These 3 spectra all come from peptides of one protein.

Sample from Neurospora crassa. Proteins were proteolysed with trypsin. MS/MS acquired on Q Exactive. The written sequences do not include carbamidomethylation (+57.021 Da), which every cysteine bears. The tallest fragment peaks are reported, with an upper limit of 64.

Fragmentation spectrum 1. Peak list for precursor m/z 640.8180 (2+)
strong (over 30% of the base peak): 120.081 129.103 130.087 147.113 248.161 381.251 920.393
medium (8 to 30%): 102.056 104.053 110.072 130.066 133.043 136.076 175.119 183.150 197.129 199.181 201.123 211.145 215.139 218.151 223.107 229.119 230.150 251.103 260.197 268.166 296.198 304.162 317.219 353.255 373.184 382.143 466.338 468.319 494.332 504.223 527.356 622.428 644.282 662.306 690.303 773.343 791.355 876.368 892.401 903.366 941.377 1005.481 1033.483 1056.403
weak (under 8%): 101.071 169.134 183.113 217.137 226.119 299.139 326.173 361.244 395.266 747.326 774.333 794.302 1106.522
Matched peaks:
920.393 → b7
129.103 → y1-18
147.113 → y1
248.161 → y2
130.087 → y1-17
892.401 → a7
102.056 → immonium E
773.343 → b6-18
791.355 → b6
1033.483 → b8
1005.481 → a8
230.150 → y2-18
690.303 → b5
104.053 → immonium M
662.306 → a5
504.223 → b4
373.184 → b3
903.366 → b7-17
361.244 → y3
774.333 → b6-17
1106.522 → y9-18
Candidates: {"RSEMWTEITK": "99%"}

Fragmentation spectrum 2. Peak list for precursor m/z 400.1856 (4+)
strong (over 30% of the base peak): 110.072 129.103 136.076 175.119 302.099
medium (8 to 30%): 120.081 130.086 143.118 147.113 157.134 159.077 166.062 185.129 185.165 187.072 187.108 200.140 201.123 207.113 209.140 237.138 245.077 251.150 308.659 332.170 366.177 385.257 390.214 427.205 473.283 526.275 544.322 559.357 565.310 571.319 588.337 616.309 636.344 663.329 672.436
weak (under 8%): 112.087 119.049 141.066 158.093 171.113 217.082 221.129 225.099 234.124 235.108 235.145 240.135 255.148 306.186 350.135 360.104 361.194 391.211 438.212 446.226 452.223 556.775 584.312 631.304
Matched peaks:
136.076 → immonium Y
110.072 → immonium H
175.119 → y1
526.275 → y4
427.205 → y3
332.170 → y5^2
207.113 → a2
663.329 → y5
366.177 → internal-DIH
350.135 → b3
446.226 → y7^2
360.104 → internal-DED
158.093 → y1-17
235.108 → b2
112.087 → immonium R-17
Candidates: {"YADEDIDIHVHDR": "99%"}

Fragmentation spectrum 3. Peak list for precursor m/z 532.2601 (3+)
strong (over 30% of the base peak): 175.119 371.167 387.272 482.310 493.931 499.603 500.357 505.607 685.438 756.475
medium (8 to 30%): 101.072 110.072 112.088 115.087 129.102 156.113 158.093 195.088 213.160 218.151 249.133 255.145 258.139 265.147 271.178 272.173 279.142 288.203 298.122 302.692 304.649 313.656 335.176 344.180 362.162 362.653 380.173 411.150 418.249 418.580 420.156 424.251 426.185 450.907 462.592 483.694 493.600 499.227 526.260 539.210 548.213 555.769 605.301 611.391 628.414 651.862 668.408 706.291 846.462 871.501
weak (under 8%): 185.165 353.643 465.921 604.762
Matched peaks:
175.119 → y1
499.603 → precursor-98^3
371.167 → b6-98^2
756.475 → y7
500.357 → y4
387.272 → y3
685.438 → y6
313.656 → b5-98^2
420.156 → b6^2
411.150 → b6-18^2
288.203 → y2
548.213 → b9^2
271.178 → y2-17
279.142 → b4^2
158.093 → y1-17
499.227 → b9-98^2
555.769 → b10-98^2
112.088 → immonium R-17
450.907 → y11^3
611.391 → y5-17
101.072 → immonium Q
605.301 → b11-98^2
628.414 → y5
539.210 → b9-18^2
871.501 → y8
526.260 → precursor-18^3
668.408 → y6-17
213.160 → internal-LV
604.762 → b10^2
185.165 → internal-LV-28
Candidates: {"EDRRS(+79.97)DAGQLVLR": "99%"}

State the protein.
DUF8035 domain-containing protein (NCU00627, Q7SI25).

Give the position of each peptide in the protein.
YADEDIDIHVHDR (37-49), EDRRSDAGQLVLR (56-68), RSEMWTEITK (450-459).

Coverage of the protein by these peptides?
36 of 569 residues; coverage 6%.